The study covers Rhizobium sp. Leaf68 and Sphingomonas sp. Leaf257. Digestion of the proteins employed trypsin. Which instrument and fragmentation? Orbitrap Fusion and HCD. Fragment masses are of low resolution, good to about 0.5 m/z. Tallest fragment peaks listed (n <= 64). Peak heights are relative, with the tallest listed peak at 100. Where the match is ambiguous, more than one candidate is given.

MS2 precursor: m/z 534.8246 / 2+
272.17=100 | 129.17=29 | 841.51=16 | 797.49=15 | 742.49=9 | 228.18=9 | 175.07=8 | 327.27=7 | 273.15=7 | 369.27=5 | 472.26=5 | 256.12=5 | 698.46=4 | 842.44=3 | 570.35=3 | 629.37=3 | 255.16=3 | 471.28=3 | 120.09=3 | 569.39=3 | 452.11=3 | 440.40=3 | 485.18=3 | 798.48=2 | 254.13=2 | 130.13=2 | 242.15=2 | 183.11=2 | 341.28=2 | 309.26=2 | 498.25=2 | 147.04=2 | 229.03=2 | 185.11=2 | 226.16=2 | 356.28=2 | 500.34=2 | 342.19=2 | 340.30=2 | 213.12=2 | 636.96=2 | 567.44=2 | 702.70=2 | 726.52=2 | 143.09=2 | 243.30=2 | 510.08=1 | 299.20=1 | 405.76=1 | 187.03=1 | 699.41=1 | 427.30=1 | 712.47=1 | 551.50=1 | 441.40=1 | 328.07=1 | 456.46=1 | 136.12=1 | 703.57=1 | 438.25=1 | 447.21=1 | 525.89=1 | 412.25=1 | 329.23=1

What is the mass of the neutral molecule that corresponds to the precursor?
The expression (m/z − 1.00728) × 2 evaluates to 1067.635 Da.

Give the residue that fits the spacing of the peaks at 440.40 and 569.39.
That is a gap of 128.99, so it matches glutamate (E) (residue mass 129.04).

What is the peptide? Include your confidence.
VKVLEIDPR - 99%

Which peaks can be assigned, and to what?
y2 at 272.17 | y7 at 841.51 | b7 at 797.49 | y6 at 742.49 | b2 at 228.18 | y1 at 175.07 | b3 at 327.27 | y3-H2O at 369.27 | y7 isotope at 842.44 | y5 at 629.37 | y2-NH3 at 255.16 | b5 at 569.39 | b4 at 440.40 | b7 isotope at 798.48 | y2-H2O at 254.13 | b3-H2O at 309.26